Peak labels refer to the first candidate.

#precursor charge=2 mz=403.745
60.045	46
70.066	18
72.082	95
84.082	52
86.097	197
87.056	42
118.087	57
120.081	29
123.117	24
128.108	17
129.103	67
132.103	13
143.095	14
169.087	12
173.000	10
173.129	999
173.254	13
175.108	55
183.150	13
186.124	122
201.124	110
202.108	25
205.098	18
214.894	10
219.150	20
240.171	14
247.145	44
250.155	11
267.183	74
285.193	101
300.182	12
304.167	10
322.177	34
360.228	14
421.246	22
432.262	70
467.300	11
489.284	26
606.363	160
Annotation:
| m/z | ion |
|---|---|
| 60.045 | a1+ |
| 72.082 | Imm-V |
| 84.082 | Imm-K-NH3 |
| 86.097 | Imm-L/I |
| 118.087 | y1+ |
| 120.081 | Imm-F |
| 173.129 | a2+ |
| 175.108 | y2+ |
| 186.124 | GK internal |
| 201.124 | b2+ |
| 205.098 | FG internal |
| 219.150 | VF-CO internal |
| 247.145 | VF internal |
| 285.193 | GKV internal |
| 304.167 | y3-H2O+ |
| 322.177 | y3+ |
| 360.228 | y7++ |
| 421.246 | y4+ |
| 432.262 | GKVF internal |
| 467.300 | b5-H2O+ |
| 606.363 | y6+ |
Best candidate: SLGKVFGV
Chance of being right: 0.99
Modified residues: none
Calculated monoisotopic mass: 805.4698 Da
Intensity explained: 85%
Bond coverage: 6 of 7
Protein: RecQ-like DNA helicase BLM (BLM, P54132)
Residues: 1228-1235
Observed mass: 805.475 Da

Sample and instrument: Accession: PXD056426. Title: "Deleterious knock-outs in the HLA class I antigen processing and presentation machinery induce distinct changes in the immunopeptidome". The sample under study is from Homo sapiens. The study examines how knocking out single genes of the HLA class I antigen processing and presentation machinery (B2M, TAP1, TAP2, TAPBP, IRF2, PDIA3, ERAP1, GANAB, SPPL3, CANX, CALR) in isogenic HAP1 cells changes the presented immunopeptidome compared with wild type cells. Three biological replicates per clone were immunoprecipitated for HLA-I peptides and measured by DDA and DIA, alongside shotgun proteomics. Conditions of this sample: strain: HAP1; material: cultured cells; extract: HLA class I immunopeptides (W6/32 immunoprecipitation). The peptides under study were measured in the absence of a protease digestion step. The peptide ions were fragmented by HCD; the mass spectrometer was Q Exactive HF.